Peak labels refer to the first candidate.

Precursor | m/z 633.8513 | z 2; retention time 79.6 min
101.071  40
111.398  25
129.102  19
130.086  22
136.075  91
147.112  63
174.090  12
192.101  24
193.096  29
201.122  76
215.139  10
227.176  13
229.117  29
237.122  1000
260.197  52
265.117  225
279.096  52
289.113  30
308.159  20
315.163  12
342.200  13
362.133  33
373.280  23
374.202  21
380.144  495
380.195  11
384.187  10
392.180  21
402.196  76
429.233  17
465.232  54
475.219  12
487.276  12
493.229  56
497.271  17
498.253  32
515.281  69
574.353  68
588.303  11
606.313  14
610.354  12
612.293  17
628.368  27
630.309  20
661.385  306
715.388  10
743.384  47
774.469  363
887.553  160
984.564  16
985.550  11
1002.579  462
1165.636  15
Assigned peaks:
129.102  y1-H2O
130.086  y1-NH3
136.075  Imm-Y
147.112  y1
201.122  LS internal
227.176  IL internal
229.117  DI internal
237.122  a2
260.197  y2
265.117  b2
279.096  YD internal
289.113  SSN internal
315.163  SNI internal
342.200  DIL internal
362.133  b3-H2O
373.280  y3
380.144  b3
392.180  YDI internal
402.196  LSSN internal
429.233  DILS internal
465.232  a4
475.219  b4-H2O
493.229  b4
574.353  y5
588.303  b5-H2O
606.313  b5
661.385  y6
774.469  y7
887.553  y8
984.564  y9-H2O
985.550  y9-NH3
1002.579  y9
1165.636  y10
First choice: TYDILSSNIIK, probability 99%
Modified residues: none; Precursor error: +1.0 ppm; Share of listed intensity explained: 89%; Organism: Marchantia polymorpha

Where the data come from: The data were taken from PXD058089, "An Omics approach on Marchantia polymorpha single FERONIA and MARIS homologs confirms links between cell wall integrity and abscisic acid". This sample is of Marchantia polymorpha origin. Conditions of this sample: run type: fraction series; material: thallus with rhizoids; pooled conditions: Tak-1, Tak-2, Mpfer-1, Mpmri-1; extract: strong cation exchange fractionation; fraction: SCX fraction 5. Digestion enzyme: trypsin. The instrument was Q Exactive Plus, and the fragmentation method was HCD.